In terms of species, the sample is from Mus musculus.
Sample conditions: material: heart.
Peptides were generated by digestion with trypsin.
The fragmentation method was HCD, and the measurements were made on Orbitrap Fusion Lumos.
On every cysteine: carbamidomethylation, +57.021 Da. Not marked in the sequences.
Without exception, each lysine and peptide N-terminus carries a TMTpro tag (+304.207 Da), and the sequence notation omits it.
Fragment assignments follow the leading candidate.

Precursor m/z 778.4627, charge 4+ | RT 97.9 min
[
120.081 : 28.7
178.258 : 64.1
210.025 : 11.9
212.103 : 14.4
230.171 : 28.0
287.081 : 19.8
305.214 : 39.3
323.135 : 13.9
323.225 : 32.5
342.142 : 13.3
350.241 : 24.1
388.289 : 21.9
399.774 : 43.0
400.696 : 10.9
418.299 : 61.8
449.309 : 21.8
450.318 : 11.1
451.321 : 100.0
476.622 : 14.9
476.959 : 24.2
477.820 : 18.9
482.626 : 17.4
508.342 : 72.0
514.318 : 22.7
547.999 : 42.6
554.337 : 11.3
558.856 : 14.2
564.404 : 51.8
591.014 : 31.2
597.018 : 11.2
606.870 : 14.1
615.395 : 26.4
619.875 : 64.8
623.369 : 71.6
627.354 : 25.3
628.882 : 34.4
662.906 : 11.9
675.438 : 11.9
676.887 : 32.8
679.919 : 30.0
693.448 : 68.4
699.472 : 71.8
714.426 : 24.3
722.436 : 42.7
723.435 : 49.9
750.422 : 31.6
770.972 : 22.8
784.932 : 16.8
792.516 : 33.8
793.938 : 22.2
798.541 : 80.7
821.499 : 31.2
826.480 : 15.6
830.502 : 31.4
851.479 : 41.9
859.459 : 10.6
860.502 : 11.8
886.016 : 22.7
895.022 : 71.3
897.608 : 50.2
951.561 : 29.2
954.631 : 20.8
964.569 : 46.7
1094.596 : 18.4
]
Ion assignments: y1 at 451.321 | y2 at 564.404 | y3 at 693.448 | y4 at 792.516 | b4^2 at 558.856 | b5^2 at 615.395 | b6^2 at 679.919 | b7^2 at 723.435 | b7^3 at 482.626 | b9^2 at 830.502 | b10^2 at 895.022 | b10^3 at 597.018 | b11^2 at 951.561 | y3-H2O at 675.438 | b7-H2O^2 at 714.426 | b8-H2O^2 at 770.972 | b9-H2O^2 at 821.499 | b10-H2O^2 at 886.016 | b14-H2O^2 at 1094.596 | cleaved tag at 305.214
Top candidate: HKEILESITELCGSLVELK
Match confidence: 90%
Chemical formula: C120[13C]21H239N27[15N]6O41S; Explained intensity: 34%; Backbone bonds with an ion: 11 of 18; Protein: Coiled-coil domain-containing protein 141 (Ccdc141, E9Q8Q6); Position in protein: 1097-1115